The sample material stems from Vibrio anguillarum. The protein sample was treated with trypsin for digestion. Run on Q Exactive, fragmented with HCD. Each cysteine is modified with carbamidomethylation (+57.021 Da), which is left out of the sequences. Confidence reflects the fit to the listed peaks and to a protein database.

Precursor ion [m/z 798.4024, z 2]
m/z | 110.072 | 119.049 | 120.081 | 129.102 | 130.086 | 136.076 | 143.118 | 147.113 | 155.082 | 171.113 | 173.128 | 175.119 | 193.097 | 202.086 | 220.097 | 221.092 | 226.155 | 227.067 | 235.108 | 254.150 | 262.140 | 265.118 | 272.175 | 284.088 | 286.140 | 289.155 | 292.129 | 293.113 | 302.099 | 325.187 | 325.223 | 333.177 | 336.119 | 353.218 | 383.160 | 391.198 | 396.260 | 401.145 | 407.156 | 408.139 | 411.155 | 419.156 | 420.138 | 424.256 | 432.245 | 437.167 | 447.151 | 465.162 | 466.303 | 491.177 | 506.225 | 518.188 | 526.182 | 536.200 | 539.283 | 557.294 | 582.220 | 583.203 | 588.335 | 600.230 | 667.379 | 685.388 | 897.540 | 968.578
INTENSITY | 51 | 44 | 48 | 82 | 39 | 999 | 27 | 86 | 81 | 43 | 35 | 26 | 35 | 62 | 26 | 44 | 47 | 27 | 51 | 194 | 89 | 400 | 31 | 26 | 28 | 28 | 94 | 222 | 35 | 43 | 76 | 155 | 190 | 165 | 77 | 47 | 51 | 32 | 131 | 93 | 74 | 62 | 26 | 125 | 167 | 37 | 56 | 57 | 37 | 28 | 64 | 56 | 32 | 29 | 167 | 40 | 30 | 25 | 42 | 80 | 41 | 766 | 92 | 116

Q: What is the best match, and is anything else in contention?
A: YEDGYAVIPGVVADK
Match confidence: firm

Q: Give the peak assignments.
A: y1 = 147.11, y2 = 262.14, y3 = 333.18, y4 = 432.25, y6 = 588.34, y7 = 685.39, y9 = 897.54, y10 = 968.58, b2 = 293.11, b3 = 408.14, b4 = 465.16, y1-18 = 129.10, y1-17 = 130.09, y7-18 = 667.38, b4-18 = 447.15, a2 = 265.12, a4 = 437.17, AV-28 internal = 143.12, PG internal = 155.08, AV internal = 171.11, GY-28 internal = 193.10, GY internal = 221.09, YA internal = 235.11, PGV internal = 254.15, EDG-18 internal = 284.09, VAD internal = 286.14, GYA internal = 292.13, EDG internal = 302.10, DGY internal = 336.12, PGVV internal = 353.22, GYAV internal = 391.20, DGYA internal = 407.16, PGVVA internal = 424.26, PGVVAD internal = 539.28, Y immonium = 136.08

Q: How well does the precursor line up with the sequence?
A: Since the calculated m/z is 798.4012, the error works out to +1.5 ppm.

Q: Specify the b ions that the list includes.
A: b2, b3 and b4.